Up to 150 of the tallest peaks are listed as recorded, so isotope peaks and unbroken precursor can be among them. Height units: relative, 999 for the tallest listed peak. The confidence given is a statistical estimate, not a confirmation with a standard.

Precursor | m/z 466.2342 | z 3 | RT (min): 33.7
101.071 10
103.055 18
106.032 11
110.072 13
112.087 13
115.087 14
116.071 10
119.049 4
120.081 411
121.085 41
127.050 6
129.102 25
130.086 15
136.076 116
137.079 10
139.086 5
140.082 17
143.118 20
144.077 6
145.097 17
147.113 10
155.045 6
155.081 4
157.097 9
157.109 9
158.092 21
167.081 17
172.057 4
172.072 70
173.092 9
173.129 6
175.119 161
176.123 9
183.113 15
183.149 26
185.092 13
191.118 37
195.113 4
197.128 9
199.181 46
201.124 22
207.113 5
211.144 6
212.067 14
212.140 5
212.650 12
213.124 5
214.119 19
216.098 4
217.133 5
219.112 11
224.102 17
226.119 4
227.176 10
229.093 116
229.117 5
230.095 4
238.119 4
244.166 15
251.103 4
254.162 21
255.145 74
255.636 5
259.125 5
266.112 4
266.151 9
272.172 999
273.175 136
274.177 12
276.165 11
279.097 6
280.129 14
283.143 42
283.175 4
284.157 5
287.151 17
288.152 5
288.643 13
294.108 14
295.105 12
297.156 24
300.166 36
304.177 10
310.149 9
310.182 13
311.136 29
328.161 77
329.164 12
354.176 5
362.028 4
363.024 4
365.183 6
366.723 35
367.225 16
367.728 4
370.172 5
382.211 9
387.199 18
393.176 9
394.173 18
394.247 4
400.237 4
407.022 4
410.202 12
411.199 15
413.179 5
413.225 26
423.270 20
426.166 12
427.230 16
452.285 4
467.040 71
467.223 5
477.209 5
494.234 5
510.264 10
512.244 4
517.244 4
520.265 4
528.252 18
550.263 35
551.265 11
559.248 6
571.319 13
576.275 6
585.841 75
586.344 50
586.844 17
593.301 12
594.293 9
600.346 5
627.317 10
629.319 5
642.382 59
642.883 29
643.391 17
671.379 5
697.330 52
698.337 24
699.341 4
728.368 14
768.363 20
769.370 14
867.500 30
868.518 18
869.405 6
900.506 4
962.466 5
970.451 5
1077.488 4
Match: NGGVVTTAFYDPR
Confidence in the match: 99%
Matched intensity: 69%; Bonds covered: 10 of 12; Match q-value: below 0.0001; From protein: Large ribosomal subunit protein uL15m (MRPL15, Q9P015); Location: 170-182; Taxon: Homo sapiens; Neutral mass: 1395.681 Da; Order not fixed by the main ion series: N1-G2
Ion assignments: 272.172 [y2], 120.081 [immonium F], 175.119 [y1], 273.175 [y2 iso1], 229.093 [b3], 136.076 [immonium Y], 328.161 [b4], 255.145 [y2-NH3], 172.072 [b2], 697.330 [y5], 121.085 [immonium F iso1], 191.118 [int(AF-CO)], 300.166 [a4], 550.263 [y4], 311.136 [b4-NH3], 129.102 [int(GV-CO)], 698.337 [y5 iso1], 201.124 [int(VT)], 254.162 [y2-H2O], 158.092 [y1-NH3], 768.363 [y6], 214.119 [int(GGV)], 387.199 [y3], 145.097 [int(TA-CO)], 427.230 [b5], 183.113 [int(VT-H2O)], 769.370 [y6 iso1], 212.067 [b3-NH3], 112.087 [immonium R-NH3], 274.177 [y2 iso2], 426.166 [int(FYD)], 329.164 [b4 iso1], 410.202 [b5-NH3], 219.112 [int(AF)], 551.265 [y4 iso1], 137.079 [immonium Y iso1], 510.264 [b6-H2O], 173.092 [int(TA)], 157.109 [y1-H2O], 176.123 [y1 iso1], 157.097 [int(GV)], 310.149 [b4-H2O], 279.097 [int(YD)], 173.129 [int(VT-CO)], 155.045 [b2-NH3], 144.077 [a2], 370.172 [y3-NH3], 230.095 [b3 iso1], 699.341 [y5 iso2], 155.081 [int(TA-H2O)], 251.103 [int(YD-CO)]

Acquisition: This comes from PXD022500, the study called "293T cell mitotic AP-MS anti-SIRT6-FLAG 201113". The sample was obtained from Homo sapiens. Sample details: strain: HEK293T; material: cells; treatment: paclitaxel (mitotic arrest); time: mitosis; medium: DMEM with 10% fetal bovine serum; extract: anti-FLAG immunoprecipitation, in-gel digest. Proteins were subjected to digestion with trypsin. Fragmentation by HCD; spectra measured on Q Exactive HF.